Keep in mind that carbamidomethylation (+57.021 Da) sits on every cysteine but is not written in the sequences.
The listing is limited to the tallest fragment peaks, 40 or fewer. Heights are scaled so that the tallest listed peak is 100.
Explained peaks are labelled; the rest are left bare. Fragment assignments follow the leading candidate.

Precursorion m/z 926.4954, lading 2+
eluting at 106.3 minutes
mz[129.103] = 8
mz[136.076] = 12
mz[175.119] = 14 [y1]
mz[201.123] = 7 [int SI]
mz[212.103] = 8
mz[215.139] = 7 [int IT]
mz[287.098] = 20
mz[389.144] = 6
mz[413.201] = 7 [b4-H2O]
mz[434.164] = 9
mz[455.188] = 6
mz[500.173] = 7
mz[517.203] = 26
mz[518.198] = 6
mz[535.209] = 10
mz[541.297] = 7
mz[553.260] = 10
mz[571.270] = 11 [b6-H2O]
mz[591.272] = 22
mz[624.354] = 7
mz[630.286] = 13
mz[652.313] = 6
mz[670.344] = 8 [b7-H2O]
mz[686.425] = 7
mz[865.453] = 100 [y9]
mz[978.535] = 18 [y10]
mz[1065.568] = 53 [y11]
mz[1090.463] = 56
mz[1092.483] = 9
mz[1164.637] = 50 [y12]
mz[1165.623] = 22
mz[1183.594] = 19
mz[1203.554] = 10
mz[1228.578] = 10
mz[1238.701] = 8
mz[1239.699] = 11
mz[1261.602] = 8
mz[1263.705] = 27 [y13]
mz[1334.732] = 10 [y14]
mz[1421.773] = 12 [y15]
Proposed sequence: ESITSAVVSLPGSPAPSPR [99%]
Mods: none
Molecular formula: C80H134N22O28
Calculated monoisotopic mass: 1850.9738 Da
Explained intensity: 48%
Bond coverage: 8 of 18
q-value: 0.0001
Taxon: Mus musculus
Observed mass: 1850.976 Da

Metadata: The origin of the sample is Mus musculus. Recorded for this sample: genotype: wild type. Peptides were generated by digestion with trypsin. Precursors were fragmented using HCD; instrument: Q Exactive Plus.